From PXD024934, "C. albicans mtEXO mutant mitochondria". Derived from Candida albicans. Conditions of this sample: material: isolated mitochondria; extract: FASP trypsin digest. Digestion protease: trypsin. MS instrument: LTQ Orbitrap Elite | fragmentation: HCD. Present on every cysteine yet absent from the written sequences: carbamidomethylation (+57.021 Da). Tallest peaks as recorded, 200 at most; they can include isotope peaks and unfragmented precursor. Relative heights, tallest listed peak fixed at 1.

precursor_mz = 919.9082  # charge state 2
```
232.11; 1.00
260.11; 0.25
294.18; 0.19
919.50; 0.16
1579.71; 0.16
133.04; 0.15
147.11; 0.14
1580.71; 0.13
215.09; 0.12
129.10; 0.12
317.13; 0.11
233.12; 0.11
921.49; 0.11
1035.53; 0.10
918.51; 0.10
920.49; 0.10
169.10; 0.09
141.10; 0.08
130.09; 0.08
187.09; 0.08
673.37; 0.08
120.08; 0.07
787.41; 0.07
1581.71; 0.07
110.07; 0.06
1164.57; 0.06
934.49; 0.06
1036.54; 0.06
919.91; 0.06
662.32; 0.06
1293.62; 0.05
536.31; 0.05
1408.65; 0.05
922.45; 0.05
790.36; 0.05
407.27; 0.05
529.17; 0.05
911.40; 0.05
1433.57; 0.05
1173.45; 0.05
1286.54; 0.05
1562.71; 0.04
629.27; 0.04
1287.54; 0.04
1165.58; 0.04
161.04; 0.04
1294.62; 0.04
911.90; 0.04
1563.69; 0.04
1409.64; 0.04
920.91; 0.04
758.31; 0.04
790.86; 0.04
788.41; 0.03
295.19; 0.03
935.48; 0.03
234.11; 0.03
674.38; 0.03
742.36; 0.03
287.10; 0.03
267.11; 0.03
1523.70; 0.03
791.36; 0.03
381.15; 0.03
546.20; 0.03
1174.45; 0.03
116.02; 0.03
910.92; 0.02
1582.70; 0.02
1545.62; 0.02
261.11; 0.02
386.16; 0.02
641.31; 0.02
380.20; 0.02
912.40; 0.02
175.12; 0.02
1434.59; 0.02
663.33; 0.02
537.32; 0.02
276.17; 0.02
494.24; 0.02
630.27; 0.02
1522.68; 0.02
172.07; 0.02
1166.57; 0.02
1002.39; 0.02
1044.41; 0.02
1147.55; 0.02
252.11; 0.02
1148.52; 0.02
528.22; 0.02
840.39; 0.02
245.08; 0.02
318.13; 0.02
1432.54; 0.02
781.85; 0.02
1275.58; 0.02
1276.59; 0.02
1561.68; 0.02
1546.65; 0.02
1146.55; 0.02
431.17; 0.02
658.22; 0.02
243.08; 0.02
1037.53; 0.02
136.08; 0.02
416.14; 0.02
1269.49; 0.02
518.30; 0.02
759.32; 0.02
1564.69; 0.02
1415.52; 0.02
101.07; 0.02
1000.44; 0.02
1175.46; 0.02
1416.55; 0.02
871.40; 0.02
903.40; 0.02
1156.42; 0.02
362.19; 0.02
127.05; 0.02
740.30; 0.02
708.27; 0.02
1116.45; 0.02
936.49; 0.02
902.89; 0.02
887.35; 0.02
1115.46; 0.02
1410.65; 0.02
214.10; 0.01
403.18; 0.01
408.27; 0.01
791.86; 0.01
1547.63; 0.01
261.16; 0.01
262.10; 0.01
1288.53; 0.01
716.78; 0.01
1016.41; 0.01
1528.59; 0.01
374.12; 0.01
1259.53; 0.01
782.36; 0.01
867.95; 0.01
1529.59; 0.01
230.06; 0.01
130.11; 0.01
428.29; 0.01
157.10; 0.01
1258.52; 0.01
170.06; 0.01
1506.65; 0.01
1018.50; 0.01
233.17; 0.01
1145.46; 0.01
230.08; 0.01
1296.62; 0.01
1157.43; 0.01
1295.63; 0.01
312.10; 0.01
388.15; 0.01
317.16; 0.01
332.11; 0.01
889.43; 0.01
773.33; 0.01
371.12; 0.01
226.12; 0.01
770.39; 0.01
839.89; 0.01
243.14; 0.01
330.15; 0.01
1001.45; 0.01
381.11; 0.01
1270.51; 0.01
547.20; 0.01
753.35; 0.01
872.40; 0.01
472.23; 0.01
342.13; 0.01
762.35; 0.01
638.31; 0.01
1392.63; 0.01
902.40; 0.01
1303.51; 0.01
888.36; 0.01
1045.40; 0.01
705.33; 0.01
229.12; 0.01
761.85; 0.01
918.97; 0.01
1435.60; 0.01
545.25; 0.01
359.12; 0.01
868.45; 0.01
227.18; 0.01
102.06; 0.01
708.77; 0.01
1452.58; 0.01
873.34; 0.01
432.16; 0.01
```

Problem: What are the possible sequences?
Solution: CVGNDEETFNHEIFK
Confidence: very high

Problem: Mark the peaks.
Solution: y1 at 147.11; y2 at 294.18; y3 at 407.27; y4 at 536.31; y5 at 673.37; y6 at 787.41; y7 at 934.49; y8 at 1035.53; y9 at 1164.57; y10 at 1293.62; y11 at 1408.65; y12 at 1522.68; y12^2+ at 761.85; y13 at 1579.71; y13^2+ at 790.36; y14^2+ at 839.89; b2 at 260.11; b3 at 317.13; b4 at 431.17; b5 at 546.20; b11 at 1303.51; b12^2+ at 716.78; b13 at 1545.62; b13^2+ at 773.33; y1-H2O at 129.10; y1-NH3 at 130.09; y2-H2O at 276.17; y4-H2O at 518.30; y6-NH3 at 770.39; y8-NH3 at 1018.50; y9-NH3 at 1147.55; y10-H2O^2+ at 638.31; y13-NH3^2+ at 781.85; b5-NH3 at 529.17; b6-NH3 at 658.22; b12-NH3 at 1415.52; b12-NH3^2+ at 708.27; a1 at 133.04; a2 at 232.11; a4 at 403.18; precursor-NH3^2+ at 911.40; precursor^2+ at 919.91; int VG at 157.10; int GN at 172.07; int ND at 230.08; int IF-CO at 233.17; int EI at 243.14; int DE at 245.08; int NH at 252.11; int IF at 261.16; int HE at 267.11; int GND at 287.10; int NDE at 359.12; int HEI-H2O at 362.19; int DEE at 374.12; int HEI at 380.20; int GNDE at 416.14; int NHEI at 494.24; Imm-E at 102.06; Imm-H at 110.07; Imm-F at 120.08; y1-H2O isotope at 130.11; a2 isotope at 233.12; b2 isotope at 261.11; y2 isotope at 295.19; b3 isotope at 318.13; y3 isotope at 408.27; y4 isotope at 537.32; b5 isotope at 547.20; y5 isotope at 674.38; b12-NH3^2+ isotope at 708.77; y12^2+ isotope at 762.35; y6 isotope at 788.41; y13^2+ isotope at 790.86; y13^2+ 2nd isotope at 791.36; y13^2+ 3rd isotope at 791.86; y14^2+ isotope at 840.39; precursor-NH3^2+ isotope at 911.90; precursor-NH3^2+ 2nd isotope at 912.40; y7 isotope at 935.48; y7 2nd isotope at 936.49; y8 isotope at 1036.54; y9 isotope at 1165.58; y10 isotope at 1294.62; y10 2nd isotope at 1295.63; y13 isotope at 1580.71; y13 2nd isotope at 1581.71; y13 3rd isotope at 1582.70